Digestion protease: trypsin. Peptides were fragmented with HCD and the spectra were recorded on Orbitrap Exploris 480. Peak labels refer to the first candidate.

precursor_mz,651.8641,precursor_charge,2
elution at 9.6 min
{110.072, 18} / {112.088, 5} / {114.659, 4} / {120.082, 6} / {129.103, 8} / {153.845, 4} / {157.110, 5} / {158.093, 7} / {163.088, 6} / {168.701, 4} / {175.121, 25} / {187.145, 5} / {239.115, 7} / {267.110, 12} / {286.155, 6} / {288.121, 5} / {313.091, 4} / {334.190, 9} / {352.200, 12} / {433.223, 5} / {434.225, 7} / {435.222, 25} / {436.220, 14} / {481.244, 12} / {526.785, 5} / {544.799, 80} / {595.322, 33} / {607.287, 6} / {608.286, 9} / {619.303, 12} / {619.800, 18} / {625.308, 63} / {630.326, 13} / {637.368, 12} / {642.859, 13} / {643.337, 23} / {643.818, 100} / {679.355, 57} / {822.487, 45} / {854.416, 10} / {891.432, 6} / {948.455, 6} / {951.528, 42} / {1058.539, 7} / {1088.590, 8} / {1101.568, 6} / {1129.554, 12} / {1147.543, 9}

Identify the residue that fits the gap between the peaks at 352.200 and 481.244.
The step is 129.044; glutamate (E) has residue mass 129.043 and matches it.

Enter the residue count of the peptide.
It contains 11 residues.

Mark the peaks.
175.121 y1 +R; 637.368 y5; 822.487 y7 +GK; 951.528 y8 +E; 1088.590 y9 +H; 544.799 y9^2; 595.322 y10^2 +T; 352.200 b3 +LTH; 481.244 b4 +E; 157.110 y1-H2O; 158.093 y1-NH3; 334.190 b3-H2O; 187.145 a2; 642.859 precursor-H2O^2; 239.115 int TH; 267.110 int HE; 436.220 int GKSY; 110.072 immonium H; 112.088 immonium R-NH3

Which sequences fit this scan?
- LTHEGKSYLVR (99%)
Apparently also in the isolation window: RAQGPDAGTFGAR, 2+, precursor 652.33. Ions: 625.308 b6; 679.355 y7; 854.416 b9; 891.432 y9; 948.455 y10